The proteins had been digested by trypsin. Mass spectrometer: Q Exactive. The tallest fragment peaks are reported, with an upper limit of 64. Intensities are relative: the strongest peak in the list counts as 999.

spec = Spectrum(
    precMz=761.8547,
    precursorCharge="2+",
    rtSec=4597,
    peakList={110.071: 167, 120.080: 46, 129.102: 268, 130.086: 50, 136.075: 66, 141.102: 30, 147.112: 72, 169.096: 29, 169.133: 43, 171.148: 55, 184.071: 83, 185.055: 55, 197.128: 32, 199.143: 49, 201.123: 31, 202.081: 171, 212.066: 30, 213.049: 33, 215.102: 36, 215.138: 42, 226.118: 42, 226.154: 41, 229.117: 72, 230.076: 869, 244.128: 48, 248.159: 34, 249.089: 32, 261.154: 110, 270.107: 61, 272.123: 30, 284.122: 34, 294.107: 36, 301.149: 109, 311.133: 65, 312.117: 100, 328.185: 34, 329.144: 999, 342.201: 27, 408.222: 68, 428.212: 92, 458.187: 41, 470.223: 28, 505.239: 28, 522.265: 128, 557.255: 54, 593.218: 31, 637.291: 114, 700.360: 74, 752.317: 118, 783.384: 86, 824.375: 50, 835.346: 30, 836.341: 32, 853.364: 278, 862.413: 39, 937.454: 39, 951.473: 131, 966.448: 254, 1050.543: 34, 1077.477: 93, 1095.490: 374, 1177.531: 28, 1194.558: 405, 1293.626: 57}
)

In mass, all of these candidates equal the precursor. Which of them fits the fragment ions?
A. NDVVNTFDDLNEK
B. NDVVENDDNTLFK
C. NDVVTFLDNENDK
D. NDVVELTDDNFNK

D: NDVVELTDDNFNK.

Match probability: 99%
Matched peaks: b3 at 329.14 | b2 at 230.08 | y10 at 1194.56 | y9 at 1095.49 | y7 at 853.36 | y1-H2O at 129.10 | y8 at 966.45 | a2 at 202.08 | y4 at 522.27 | y6 at 752.32 | y5 at 637.29 | y2 at 261.15 | a3 at 301.15 | b3-NH3 at 312.12 | y9-H2O at 1077.48 | b4 at 428.21 | int(VE) at 229.12 | y1 at 147.11 | y3 at 408.22 | b3-H2O at 311.13 | y11 at 1293.63 | int(VV-CO) at 171.15 | b5 at 557.26 | y1-NH3 at 130.09 | int(VV) at 199.14 | y2-NH3 at 244.13 | imm. F at 120.08 | int(LT) at 215.14 | int(DV) at 215.10 | int(VVE) at 328.19 | b2-NH3 at 213.05 | y7-NH3 at 836.34 | int(LT-H2O) at 197.13 | int(VE-CO) at 201.12 | b2-H2O at 212.07 | y7-H2O at 835.35 | y4-NH3 at 505.24 | y10-NH3 at 1177.53 | int(VEL) at 342.20